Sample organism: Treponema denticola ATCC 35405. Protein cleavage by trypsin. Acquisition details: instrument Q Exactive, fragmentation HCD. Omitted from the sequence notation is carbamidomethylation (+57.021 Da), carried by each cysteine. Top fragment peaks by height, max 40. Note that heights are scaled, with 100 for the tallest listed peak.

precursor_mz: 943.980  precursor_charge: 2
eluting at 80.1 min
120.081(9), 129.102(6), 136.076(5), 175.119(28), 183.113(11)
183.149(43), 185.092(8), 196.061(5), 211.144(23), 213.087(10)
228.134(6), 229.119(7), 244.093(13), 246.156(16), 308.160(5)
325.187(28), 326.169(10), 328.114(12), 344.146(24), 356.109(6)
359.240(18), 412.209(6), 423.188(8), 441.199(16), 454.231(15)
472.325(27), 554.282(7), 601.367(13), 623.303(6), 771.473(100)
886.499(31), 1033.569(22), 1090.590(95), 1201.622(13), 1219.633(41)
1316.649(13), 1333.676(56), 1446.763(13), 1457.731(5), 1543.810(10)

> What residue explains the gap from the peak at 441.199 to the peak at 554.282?
They sit 113.083 apart, and that matches leucine or isoleucine (L/I) (residue mass 113.084).

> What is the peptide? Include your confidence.
- IDDPLNEGFDGLEILAR [0.99]

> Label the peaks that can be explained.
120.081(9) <immonium F>, 129.102(6) <?>, 136.076(5) <?>, 175.119(28) <y1>, 183.113(11) <?>
183.149(43) <int(PL-CO)>, 185.092(8) <int(DP-CO)>, 196.061(5) <?>, 211.144(23) <int(PL)>, 213.087(10) <int(DP)>
228.134(6) <int(LN)>, 229.119(7) <b2>, 244.093(13) <int(NE)>, 246.156(16) <y2>, 308.160(5) <?>
325.187(28) <int(PLN)>, 326.169(10) <int(DPL)>, 328.114(12) <int(DDP)>, 344.146(24) <b3>, 356.109(6) <?>
359.240(18) <y3>, 412.209(6) <?>, 423.188(8) <b4-H2O>, 441.199(16) <b4>, 454.231(15) <int(PLNE)>
472.325(27) <y4>, 554.282(7) <b5>, 601.367(13) <y5>, 623.303(6) <?>, 771.473(100) <y7>
886.499(31) <y8>, 1033.569(22) <y9>, 1090.590(95) <y10>, 1201.622(13) <y11-H2O>, 1219.633(41) <y11>
1316.649(13) <y12-NH3>, 1333.676(56) <y12>, 1446.763(13) <y13>, 1457.731(5) <?>, 1543.810(10) <y14>

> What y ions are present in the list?
y1, y2, y3, y4, y5, y7, y8, y9, y10, y11, y12, y13 and y14.

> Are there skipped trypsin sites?
Missed cleavages: none.

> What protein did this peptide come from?
Uncharacterized protein (TDE_2392, Q73JM5), residues 91 to 107.